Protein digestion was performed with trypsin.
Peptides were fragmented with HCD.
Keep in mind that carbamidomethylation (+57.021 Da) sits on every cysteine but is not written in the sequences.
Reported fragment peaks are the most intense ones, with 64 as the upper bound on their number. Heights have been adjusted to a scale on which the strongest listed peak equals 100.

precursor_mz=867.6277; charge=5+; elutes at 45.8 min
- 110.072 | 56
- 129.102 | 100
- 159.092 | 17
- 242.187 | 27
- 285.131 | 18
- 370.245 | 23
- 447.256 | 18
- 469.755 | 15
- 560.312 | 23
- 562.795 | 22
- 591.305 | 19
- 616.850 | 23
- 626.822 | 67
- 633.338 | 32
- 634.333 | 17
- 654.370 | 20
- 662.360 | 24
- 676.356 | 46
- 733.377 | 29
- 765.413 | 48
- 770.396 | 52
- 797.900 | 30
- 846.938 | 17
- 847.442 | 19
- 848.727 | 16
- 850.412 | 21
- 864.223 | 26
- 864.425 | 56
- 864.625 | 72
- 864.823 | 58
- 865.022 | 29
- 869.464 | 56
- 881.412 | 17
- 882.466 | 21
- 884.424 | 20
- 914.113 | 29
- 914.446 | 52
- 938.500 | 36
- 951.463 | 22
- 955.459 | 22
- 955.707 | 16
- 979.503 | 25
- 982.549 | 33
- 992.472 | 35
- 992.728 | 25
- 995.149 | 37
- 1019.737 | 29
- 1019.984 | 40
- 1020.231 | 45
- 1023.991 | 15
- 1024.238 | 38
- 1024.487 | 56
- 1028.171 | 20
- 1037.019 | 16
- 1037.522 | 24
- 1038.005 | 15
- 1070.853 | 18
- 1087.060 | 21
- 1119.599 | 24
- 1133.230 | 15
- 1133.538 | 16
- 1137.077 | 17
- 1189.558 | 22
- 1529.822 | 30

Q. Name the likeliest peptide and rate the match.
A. LKQFHFHWGAVNEGGSEHTVDGHAYPAELHLVHWNSVK 0.99

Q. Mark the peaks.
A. 110.072 -> immonium H, 129.102 -> y1-H2O, 159.092 -> immonium W, 242.187 -> b2, 370.245 -> b3, 447.256 -> y4, 469.755 -> b7++, 560.312 -> y9++, 562.795 -> b8++, 591.305 -> b9++, 616.850 -> y10++, 626.822 -> b10++, 633.338 -> y5, 634.333 -> y16+++, 654.370 -> b5, 676.356 -> b11++, 733.377 -> b12++, 765.413 -> y13++, 770.396 -> y6, 797.900 -> b13++, 846.938 -> y14++, 847.442 -> y14++ isotope, 864.223 -> precursor-NH3^5, 864.425 -> precursor-NH3^5 isotope, 864.625 -> precursor-NH3^5 2nd isotope, 864.823 -> precursor-NH3^5 3rd isotope, 869.464 -> y7, 881.412 -> b24+++, 882.466 -> y15++, 914.113 -> y25+++, 914.446 -> y25+++ isotope, 938.500 -> b7, 979.503 -> y17++, 982.549 -> y8, 995.149 -> y27+++, 1028.171 -> y28+++, 1037.019 -> y18++, 1037.522 -> y18++ isotope, 1070.853 -> y30+++, 1119.599 -> y9, 1137.077 -> y20++, 1529.822 -> y13

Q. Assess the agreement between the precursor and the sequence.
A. Theory gives m/z 867.6272; the error is then +0.6 ppm.

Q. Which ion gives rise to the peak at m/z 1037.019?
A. The signal at m/z 1037.019 is annotated y18++: the last 18 residues (DGHAYPAELHLVHWNSVK), charge 2+.

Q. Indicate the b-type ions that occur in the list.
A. b2, b3, b5, b7, b8, b9, b10, b11, b12, b13 and b24.

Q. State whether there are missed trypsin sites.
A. Yes: after K2 (1 in all).